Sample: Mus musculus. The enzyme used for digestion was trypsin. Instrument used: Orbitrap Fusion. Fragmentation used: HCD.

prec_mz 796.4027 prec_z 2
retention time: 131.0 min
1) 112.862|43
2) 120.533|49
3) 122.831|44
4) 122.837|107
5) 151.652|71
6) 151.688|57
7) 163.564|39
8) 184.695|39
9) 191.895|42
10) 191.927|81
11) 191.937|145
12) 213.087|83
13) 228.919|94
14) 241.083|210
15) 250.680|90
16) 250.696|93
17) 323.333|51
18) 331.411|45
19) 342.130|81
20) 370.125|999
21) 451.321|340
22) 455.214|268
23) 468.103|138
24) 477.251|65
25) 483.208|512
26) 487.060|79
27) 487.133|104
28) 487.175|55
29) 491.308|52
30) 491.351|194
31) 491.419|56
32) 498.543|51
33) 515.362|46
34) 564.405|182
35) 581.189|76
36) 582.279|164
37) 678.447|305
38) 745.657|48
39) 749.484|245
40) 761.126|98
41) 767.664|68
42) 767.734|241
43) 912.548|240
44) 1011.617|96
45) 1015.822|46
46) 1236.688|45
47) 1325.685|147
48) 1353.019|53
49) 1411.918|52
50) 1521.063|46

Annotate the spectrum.
241.083: b2-H3PO4, 370.125: b3-H3PO4, 451.321: y1, 468.103: b3, 483.208: b4-H3PO4, 564.405: y2, 581.189: b4, 582.279: b5-H3PO4, 678.447: y3, 749.484: y4, 912.548: y5, 1011.617: y6

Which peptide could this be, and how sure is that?
(ac)-S(ph)EEIVYANLK(tmtpro) [confident, 99%]